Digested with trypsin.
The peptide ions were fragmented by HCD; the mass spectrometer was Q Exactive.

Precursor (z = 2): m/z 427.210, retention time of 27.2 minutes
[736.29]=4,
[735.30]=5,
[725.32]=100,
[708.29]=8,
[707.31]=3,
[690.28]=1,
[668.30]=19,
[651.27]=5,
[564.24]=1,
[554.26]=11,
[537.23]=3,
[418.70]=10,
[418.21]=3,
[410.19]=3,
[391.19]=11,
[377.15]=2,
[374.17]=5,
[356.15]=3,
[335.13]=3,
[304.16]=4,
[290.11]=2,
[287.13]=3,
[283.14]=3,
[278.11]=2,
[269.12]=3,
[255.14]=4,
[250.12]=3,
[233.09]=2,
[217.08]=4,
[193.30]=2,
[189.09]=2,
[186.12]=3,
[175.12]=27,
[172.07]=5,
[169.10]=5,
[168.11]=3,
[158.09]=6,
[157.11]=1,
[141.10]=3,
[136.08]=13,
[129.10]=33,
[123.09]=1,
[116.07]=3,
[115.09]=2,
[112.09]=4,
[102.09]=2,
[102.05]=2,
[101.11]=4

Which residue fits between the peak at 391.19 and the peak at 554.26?
The gap comes to 163.07. The residue that fits is tyrosine (Y), residue mass 163.06.

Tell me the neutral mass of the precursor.
Mass (neutral) 852.405 Da, computed as (m/z − 1.00728) × 2.

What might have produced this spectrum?
KGNYSER 99%

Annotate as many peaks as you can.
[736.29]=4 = unknown,
[735.30]=5 = unknown,
[725.32]=100 = y6,
[708.29]=8 = y6-NH3,
[707.31]=3 = y6-H2O,
[690.28]=1 = unknown,
[668.30]=19 = y5,
[651.27]=5 = y5-NH3,
[564.24]=1 = unknown,
[554.26]=11 = y4,
[537.23]=3 = y4-NH3,
[418.70]=10 = precursor-NH3^2,
[418.21]=3 = precursor-H2O^2,
[410.19]=3 = unknown,
[391.19]=11 = y3,
[377.15]=2 = unknown,
[374.17]=5 = y3-NH3,
[356.15]=3 = unknown,
[335.13]=3 = int GNY,
[304.16]=4 = y2,
[290.11]=2 = unknown,
[287.13]=3 = y2-NH3,
[283.14]=3 = b3-NH3,
[278.11]=2 = int NY,
[269.12]=3 = unknown,
[255.14]=4 = unknown,
[250.12]=3 = int NY-CO,
[233.09]=2 = unknown,
[217.08]=4 = int SE,
[193.30]=2 = unknown,
[189.09]=2 = int SE-CO,
[186.12]=3 = b2,
[175.12]=27 = y1,
[172.07]=5 = int GN,
[169.10]=5 = b2-NH3,
[168.11]=3 = b2-H2O,
[158.09]=6 = y1-NH3,
[157.11]=1 = y1-H2O,
[141.10]=3 = unknown,
[136.08]=13 = imm. Y,
[129.10]=33 = unknown,
[123.09]=1 = unknown,
[116.07]=3 = unknown,
[115.09]=2 = unknown,
[112.09]=4 = imm. R-NH3,
[102.09]=2 = unknown,
[102.05]=2 = imm. E,
[101.11]=4 = a1